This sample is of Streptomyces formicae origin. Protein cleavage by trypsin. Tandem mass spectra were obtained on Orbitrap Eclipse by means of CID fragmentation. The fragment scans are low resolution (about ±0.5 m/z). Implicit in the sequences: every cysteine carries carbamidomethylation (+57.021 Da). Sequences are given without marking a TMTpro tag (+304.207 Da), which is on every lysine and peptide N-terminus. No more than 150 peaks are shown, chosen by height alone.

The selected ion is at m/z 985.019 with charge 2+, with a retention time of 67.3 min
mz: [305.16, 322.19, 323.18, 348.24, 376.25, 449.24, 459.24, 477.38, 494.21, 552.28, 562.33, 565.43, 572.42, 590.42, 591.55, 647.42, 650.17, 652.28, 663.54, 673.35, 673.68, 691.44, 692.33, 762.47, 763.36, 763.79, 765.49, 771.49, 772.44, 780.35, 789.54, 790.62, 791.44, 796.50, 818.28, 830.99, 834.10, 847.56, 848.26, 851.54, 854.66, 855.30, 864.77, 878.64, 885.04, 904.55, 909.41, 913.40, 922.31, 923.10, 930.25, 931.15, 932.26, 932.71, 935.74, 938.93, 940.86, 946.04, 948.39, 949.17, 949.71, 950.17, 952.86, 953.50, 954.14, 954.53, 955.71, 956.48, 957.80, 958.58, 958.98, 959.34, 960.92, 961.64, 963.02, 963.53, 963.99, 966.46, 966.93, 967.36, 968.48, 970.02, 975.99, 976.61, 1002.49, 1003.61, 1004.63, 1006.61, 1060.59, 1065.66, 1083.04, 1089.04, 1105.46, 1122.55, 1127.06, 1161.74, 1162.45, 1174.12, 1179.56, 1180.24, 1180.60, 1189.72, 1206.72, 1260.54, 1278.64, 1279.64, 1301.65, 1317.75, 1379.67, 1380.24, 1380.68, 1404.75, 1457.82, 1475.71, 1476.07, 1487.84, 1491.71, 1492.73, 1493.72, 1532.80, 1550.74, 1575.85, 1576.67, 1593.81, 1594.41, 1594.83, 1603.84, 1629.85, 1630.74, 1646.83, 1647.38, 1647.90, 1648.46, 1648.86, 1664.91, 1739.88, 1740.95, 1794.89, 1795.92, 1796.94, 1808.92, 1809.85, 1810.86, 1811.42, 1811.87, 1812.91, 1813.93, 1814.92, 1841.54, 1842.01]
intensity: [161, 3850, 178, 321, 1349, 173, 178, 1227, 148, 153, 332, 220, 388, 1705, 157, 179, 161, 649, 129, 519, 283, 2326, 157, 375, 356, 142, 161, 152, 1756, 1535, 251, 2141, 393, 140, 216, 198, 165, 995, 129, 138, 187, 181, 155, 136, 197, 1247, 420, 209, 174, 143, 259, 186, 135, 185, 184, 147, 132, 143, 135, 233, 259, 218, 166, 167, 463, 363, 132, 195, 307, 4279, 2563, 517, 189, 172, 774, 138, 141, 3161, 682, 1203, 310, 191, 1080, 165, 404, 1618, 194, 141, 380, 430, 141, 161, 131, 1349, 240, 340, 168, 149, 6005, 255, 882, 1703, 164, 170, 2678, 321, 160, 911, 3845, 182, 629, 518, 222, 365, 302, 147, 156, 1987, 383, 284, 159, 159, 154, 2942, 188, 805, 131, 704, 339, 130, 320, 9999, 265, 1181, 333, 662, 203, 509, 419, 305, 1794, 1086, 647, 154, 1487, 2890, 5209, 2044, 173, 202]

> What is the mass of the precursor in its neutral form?
1968.023 Da; that is (m/z − 1.00728) times 2.

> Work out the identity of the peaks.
{"322.19": "y2", "348.24": "a1", "376.25": "b1", "477.38": "b2", "565.43": "y5", "572.42": "b3-H2O", "590.42": "b3", "591.55": "b3 isotope", "652.28": "y6", "673.35": "b4-H2O", "691.44": "b4", "692.33": "b4 isotope", "772.44": "b5-H2O", "780.35": "y7", "790.62": "b5", "791.44": "b5 isotope", "847.56": "b6", "904.55": "b7", "909.41": "y8", "966.46": "y9", "975.99": "prec-H2O++", "1003.61": "b8", "1004.63": "b8 isotope", "1060.59": "b9", "1065.66": "y10", "1122.55": "y11", "1179.56": "y12", "1189.72": "b10", "1278.64": "y13", "1279.64": "y13 isotope", "1317.75": "b11", "1379.67": "y14", "1404.75": "b12", "1457.82": "b13-H2O", "1492.73": "y15", "1493.72": "y15 isotope", "1532.80": "b14", "1593.81": "y16", "1629.85": "b15-H2O", "1630.74": "b15-H2O isotope", "1647.90": "b15", "1794.89": "b16", "1795.92": "b16 isotope"}

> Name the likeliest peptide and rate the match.
ATLTVGGVGEQSAGDFR
Estimated probability: 0.99
Runners-up: none close

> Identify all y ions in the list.
y2, y5, y6, y7, y8, y9, y10, y11, y12, y13, y14, y15 and y16.

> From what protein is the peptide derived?
Aldehyde dehydrogenase (KY5_6966c, A0A291QKI1), residues 73 to 89.

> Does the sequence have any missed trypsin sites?
There are none.

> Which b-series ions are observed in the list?
b1, b2, b3, b4, b5, b6, b7, b8, b9, b10, b11, b12, b14, b15 and b16.